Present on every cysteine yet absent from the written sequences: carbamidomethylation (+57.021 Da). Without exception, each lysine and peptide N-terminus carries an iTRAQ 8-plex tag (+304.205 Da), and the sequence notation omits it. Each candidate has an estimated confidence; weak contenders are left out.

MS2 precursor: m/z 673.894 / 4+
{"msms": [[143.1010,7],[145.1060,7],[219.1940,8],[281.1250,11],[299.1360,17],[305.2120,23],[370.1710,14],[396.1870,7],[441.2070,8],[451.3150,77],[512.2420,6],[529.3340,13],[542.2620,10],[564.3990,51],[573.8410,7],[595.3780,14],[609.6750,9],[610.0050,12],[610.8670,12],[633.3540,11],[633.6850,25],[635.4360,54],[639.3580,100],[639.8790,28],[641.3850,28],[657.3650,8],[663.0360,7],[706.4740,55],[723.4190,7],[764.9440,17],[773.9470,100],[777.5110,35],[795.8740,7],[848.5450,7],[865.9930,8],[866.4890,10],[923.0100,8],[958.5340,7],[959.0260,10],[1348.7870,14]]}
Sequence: RLQLELYGAPTPSNAAAALK
Estimated confidence: 99%
Next best: none
Modified residues: only the fixed ones; Calculated mass: 2691.5533 Da; Intensity explained: 65%; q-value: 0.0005; Protein: 26S proteasome regulatory subunit Rpn7 N-terminal domain-containing protein (PTTT1_LOCUS26350, A0A8J9X5J5); Taxon: Phaeodactylum tricornutum; Neutral mass: 2691.547 Da
Annotation: y1 451.3150, y2 564.3990, y3 635.4360, y4 706.4740, y5 777.5110, y6 848.5450, y9^2 573.8410, b6^2 529.3340, b7^2 610.8670, b9 1348.7870, b10^2 723.4190, b11^2 773.9470, b13^2 865.9930, b14^2 923.0100, b15^2 958.5340, y15-NH3^2 866.4890, b11-H2O^2 764.9440, int PSN-H2O 281.1250, int PSN 299.1360, int PSNA 370.1710, int PSNAA 441.2070, int PSNAAA 512.2420, cleaved tag 305.2120

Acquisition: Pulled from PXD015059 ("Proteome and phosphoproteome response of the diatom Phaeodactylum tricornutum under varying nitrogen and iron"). Sample species: Phaeodactylum tricornutum. Experimental condition: material: cells. Proteins were digested with trypsin. Data were collected on LTQ Orbitrap Velos.